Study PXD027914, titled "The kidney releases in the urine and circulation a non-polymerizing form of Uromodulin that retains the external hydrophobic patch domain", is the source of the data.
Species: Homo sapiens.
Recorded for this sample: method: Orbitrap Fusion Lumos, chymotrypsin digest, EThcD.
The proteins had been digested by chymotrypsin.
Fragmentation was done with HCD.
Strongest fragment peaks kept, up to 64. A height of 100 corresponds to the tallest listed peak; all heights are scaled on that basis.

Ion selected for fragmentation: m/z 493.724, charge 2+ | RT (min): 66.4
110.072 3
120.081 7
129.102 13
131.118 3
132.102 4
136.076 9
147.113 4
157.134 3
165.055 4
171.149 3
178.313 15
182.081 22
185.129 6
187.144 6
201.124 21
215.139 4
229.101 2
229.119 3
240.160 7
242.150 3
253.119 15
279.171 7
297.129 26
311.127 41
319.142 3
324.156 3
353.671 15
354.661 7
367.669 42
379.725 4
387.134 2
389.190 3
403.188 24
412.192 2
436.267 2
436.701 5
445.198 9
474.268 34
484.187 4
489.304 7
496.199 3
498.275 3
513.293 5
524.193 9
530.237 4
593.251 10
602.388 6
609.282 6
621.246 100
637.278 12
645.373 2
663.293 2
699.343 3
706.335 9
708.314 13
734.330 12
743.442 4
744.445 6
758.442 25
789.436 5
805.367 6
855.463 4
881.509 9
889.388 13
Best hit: PPEC[Carbamidomethyl]HLAY, very high
Modified residues: carbamidomethylation on C4
Protein: Uromodulin (UMOD, P07911)
Location: 279-286
Protein's organism: Homo sapiens
Precursor neutral mass: 985.433 Da
Specificity: one end was not made by the enzyme
Residues the ladder does not order: P2-E3
Explained peaks: 110.072: imm H; 136.076: imm Y; 157.134: int LA-CO; 182.081: y1; 185.129: int LA; 253.119: y2; 311.127: b5(2+); 324.156: b3; 367.669: b6(2+); 387.134: int PEC[Carbamidomethyl]; 403.188: b7(2+); 445.198: y7(2+); 484.187: b4; 524.193: int PEC[Carbamidomethyl]H; 593.251: a5; 621.246: b5; 637.278: int PEC[Carbamidomethyl]HL; 663.293: y5; 706.335: a6; 708.314: int PEC[Carbamidomethyl]HLA; 734.330: b6; 805.367: b7; 889.388: y7